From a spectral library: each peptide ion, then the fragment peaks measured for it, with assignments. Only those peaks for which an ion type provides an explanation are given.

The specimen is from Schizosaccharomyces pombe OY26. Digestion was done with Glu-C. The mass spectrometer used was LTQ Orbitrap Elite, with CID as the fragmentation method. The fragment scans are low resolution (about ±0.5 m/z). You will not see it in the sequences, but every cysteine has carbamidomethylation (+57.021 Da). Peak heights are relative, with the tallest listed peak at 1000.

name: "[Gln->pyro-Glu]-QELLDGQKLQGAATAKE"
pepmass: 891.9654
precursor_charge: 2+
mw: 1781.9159
peaks:
  276.2: 150  # y2
  354.1: 517  # b3
  439.1: 133  # a4
  448.2: 235  # y4
  467.1: 204  # b4
  519.3: 287  # y5
  582.2: 183  # b5
  597.2: 217  # b11(2+)
  601.4: 1000  # y12(2+)
  647.3: 706  # y7
  648.3: 196  # y7+i
  749.3: 158  # b7-H2O
  754.4: 130  # b15(2+)
  772.0: 132  # y15(2+)
  775.3: 290  # y8
  1008.5: 510  # b9
  1016.6: 582  # y10
  1017.7: 151  # y10+i
  1119.6: 149  # b10-NH3
  1201.6: 479  # y12
  1202.6: 253  # y12+i
  1264.6: 125  # b12
  1316.6: 563  # y13
  1317.6: 349  # y13+i
  1335.7: 118  # b13
  1507.7: 291  # b15
Match probability: 99%

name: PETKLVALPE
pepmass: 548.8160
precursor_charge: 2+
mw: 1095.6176
peaks:
  199.1: 23  # a2
  245.1: 801  # y2
  358.2: 67  # y3
  429.3: 10  # y4
  456.3: 32  # b4
  569.4: 23  # b5
  650.5: 21  # b6-H2O
  668.5: 171  # b6
  669.5: 40  # b6+i
  739.5: 114  # b7
  740.5: 32  # b7+i
  834.6: 74  # b8-H2O
  852.6: 1000  # b8
  853.6: 369  # b8+i
  870.5: 75  # y8
  871.7: 26  # y8+i
  999.7: 22  # y9
Match probability: 99%

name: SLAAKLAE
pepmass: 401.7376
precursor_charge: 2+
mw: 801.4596
peaks:
  148.0: 31  # y1
  173.1: 393  # a2
  201.0: 263  # b2
  272.1: 57  # b3
  343.2: 28  # b4
  358.1: 30  # y7(2+)
  460.2: 40  # y4
  531.3: 163  # y5
  532.3: 12  # y5+i
  602.3: 1000  # y6
  603.3: 54  # y6+i
  655.4: 52  # b7
Match probability: 85%
Next best: SLAAKEAI (10%)